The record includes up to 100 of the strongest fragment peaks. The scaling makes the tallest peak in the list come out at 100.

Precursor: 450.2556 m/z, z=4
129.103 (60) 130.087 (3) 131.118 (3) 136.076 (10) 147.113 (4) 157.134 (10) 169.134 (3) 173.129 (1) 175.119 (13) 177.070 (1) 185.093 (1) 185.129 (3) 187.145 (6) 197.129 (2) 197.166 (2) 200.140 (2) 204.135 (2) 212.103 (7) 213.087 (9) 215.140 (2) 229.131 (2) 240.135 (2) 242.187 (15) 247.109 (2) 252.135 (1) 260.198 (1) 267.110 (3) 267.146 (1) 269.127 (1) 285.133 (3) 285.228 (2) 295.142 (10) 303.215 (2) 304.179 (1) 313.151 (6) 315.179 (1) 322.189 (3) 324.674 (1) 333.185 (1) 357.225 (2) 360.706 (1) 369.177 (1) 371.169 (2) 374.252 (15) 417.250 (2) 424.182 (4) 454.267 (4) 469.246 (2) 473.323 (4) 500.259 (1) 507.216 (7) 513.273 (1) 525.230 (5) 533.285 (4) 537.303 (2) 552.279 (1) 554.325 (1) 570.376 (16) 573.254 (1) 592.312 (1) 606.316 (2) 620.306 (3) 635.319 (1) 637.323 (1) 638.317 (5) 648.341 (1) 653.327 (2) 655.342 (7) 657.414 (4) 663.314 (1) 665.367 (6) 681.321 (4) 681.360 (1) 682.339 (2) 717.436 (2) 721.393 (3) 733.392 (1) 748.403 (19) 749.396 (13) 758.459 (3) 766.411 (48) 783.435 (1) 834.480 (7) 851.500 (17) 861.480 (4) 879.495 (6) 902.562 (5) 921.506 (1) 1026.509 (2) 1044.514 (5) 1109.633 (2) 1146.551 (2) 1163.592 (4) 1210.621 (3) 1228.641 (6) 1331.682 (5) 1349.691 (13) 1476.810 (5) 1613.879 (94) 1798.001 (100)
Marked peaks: 175.119 [y1 +R] | 303.215 [y2 +K] | 374.252 [y3 +A] | 473.323 [y4 +V] | 570.376 [y5 +P] | 657.414 [y6 +S] | 758.459 [y7 +T] | 921.506 [y8 +Y] | 1476.810 [y13] | 1613.879 [y14 +H] | 185.129 [b2 +AI] | 322.189 [b3 +H] | 1228.641 [b11] | 748.403 [b14(2+) +PVA] | 357.225 [y3-NH3] | 304.179 [b3-H2O] | 1210.621 [b11-H2O] | 606.316 [b11-NH3(2+)] | 157.134 [a2] | 1798.001 [prec] | 136.076 [imm(Y)]
Top candidate: AIHEKLGQYTSPVAKR
Chance of being right: 99%
Mods: none
Molecular formula: C80H132N24O23
Theoretical neutral mass: 1796.9897 Da
Error: +2.0 ppm
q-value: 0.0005
Neutral mass: 1796.993 Da
Order taken from the database: A1-I2, E4-Q8

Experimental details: The peptides result from digestion with trypsin. Tandem mass spectra were obtained on Q Exactive.